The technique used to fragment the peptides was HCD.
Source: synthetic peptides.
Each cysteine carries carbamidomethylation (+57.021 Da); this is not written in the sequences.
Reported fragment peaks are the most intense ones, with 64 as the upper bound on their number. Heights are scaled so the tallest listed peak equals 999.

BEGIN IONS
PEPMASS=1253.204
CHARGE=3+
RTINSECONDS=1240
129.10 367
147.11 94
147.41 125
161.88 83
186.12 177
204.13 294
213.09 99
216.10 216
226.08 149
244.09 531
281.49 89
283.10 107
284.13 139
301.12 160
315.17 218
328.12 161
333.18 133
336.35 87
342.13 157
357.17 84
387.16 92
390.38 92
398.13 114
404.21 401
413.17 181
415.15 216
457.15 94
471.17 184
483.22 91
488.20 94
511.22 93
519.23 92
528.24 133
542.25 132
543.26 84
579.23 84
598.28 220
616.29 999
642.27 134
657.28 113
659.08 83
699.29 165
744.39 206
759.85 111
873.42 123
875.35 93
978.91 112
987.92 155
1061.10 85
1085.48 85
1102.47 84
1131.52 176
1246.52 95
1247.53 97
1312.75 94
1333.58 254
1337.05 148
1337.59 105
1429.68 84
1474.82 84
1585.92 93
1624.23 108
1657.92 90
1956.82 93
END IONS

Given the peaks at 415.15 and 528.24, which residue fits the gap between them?
Observed 113.09, residue mass 113.08, matched to leucine or isoleucine (L/I).

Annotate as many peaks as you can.
- 147.11: y1
- 204.13: y2
- 333.18: y3
- 404.21: y4
- 519.23: y5
- 616.29: y6
- 744.39: y7
- 873.42: y8
- 1131.52: y10
- 1333.58: y12
- 759.85: y14²⁺
- 987.92: y18²⁺
- 1337.05: y24²⁺
- 244.09: b2
- 301.12: b3
- 415.15: b4
- 528.24: b5
- 657.28: b6
- 1085.48: b10
- 129.10: y1-H2O
- 186.12: y2-H2O
- 315.17: y3-H2O
- 598.28: y6-H2O
- 1956.82: y18-H2O
- 978.91: y18-H2O²⁺
- 226.08: b2-H2O
- 283.10: b3-H2O
- 398.13: b4-NH3
- 511.22: b5-NH3
- 216.10: a2
- 387.16: a4
- 1247.53: p-NH3³⁺
- 213.09: int PD
- 284.13: int PDA
- 328.12: int PDD
- 342.13: int PED
- 413.17: int PDAE
- 471.17: int PEDE
- 642.27: int PDDEGK
- 699.29: int PEDEVE

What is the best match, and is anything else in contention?
NEGNLENEGKPEDEVEPDDEGKSDEEEKPDAEGK (almost certain)